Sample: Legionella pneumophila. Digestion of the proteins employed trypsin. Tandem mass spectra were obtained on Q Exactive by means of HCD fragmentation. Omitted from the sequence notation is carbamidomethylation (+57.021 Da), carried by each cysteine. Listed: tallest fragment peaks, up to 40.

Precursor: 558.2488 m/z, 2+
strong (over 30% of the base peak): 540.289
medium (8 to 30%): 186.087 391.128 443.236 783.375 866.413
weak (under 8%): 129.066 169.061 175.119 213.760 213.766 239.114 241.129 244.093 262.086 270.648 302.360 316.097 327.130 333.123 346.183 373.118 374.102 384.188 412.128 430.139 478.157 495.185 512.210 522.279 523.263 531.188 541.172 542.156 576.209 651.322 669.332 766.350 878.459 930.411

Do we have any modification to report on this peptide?
Yes. To be listed: oxidation on M3.

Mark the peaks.
y1 +R 175.119
y3 +GN 346.183
y4 +P 443.236
y5 +P 540.289
y5++ 270.648
y6 +E 669.332
y7 +N 783.375
y8 +M(ox) 930.411
b2 +GQ 186.087
b3 +M(ox) 333.123
b5 +NE 576.209
y5-NH3 523.263
y6-H2O 651.322
y7-NH3 766.350
y8-CH4SO 866.413
b2-NH3 169.061
b3-NH3 316.097
b4-NH3 430.139
b5-CH4SO 512.210
int(NE) 244.093
int(M(ox)N) 262.086
int(M(ox)NE-H2O) 373.118
int(M(ox)NE) 391.128

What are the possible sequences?
  GQM(ox)NEPPGNR [confident]

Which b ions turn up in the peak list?
b2, b3 and b5.